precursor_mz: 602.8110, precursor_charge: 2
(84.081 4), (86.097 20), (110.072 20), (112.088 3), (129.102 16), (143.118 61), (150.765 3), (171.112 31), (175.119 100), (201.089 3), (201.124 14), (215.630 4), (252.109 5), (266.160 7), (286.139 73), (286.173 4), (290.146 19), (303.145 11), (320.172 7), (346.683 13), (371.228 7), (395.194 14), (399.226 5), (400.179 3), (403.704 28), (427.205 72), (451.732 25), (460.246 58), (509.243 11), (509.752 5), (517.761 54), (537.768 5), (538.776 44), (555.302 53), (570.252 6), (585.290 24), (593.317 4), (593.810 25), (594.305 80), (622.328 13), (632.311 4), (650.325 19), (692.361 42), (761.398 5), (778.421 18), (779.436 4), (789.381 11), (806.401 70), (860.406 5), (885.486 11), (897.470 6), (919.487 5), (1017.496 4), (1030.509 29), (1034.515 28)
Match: GIDINHKHDR
Chance of being right: 0.99
Alternatives: nothing close
Error: -2.8 ppm
Intensity explained: 86%
Protein match: Large ribosomal subunit protein eL18 (103315334, A0A7M7H1R7)
Location: 2-11
Observed mass: 1203.607 Da
Residues whose order the peaks leave open: G1-I2
Peaks accounted for:
(84.081 4) "immonium K-17", (86.097 20) "immonium L/I", (110.072 20) "immonium H", (112.088 3) "immonium R-17", (129.102 16) "n/a", (143.118 61) "a2", (150.765 3) "n/a", (171.112 31) "b2", (175.119 100) "y1", (201.089 3) "n/a", (201.124 14) "n/a", (215.630 4) "n/a", (252.109 5) "int. NH", (266.160 7) "int. HK", (286.139 73) "b3", (286.173 4) "n/a", (290.146 19) "y2", (303.145 11) "n/a", (320.172 7) "n/a", (346.683 13) "y5(2+)", (371.228 7) "a4", (395.194 14) "y6-17(2+)", (399.226 5) "b4", (400.179 3) "n/a", (403.704 28) "y6(2+)", (427.205 72) "y3", (451.732 25) "y7-17(2+)", (460.246 58) "y7(2+)", (509.243 11) "y8-17(2+)", (509.752 5) "n/a", (517.761 54) "y8(2+)", (537.768 5) "n/a", (538.776 44) "n/a", (555.302 53) "y4", (570.252 6) "n/a", (585.290 24) "n/a", (593.317 4) "n/a", (593.810 25) "precursor-18(2+)", (594.305 80) "precursor-17(2+)", (622.328 13) "a6", (632.311 4) "b6-18", (650.325 19) "b6", (692.361 42) "y5", (761.398 5) "b7-17", (778.421 18) "b7", (779.436 4) "n/a", (789.381 11) "y6-17", (806.401 70) "y6", (860.406 5) "n/a", (885.486 11) "n/a", (897.470 6) "b8-18", (919.487 5) "y7", (1017.496 4) "y8-17", (1030.509 29) "b9", (1034.515 28) "y8"

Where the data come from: Derived from Nasonia vitripennis. Proteolysis was carried out with trypsin. Acquisition instrument: Q Exactive HF.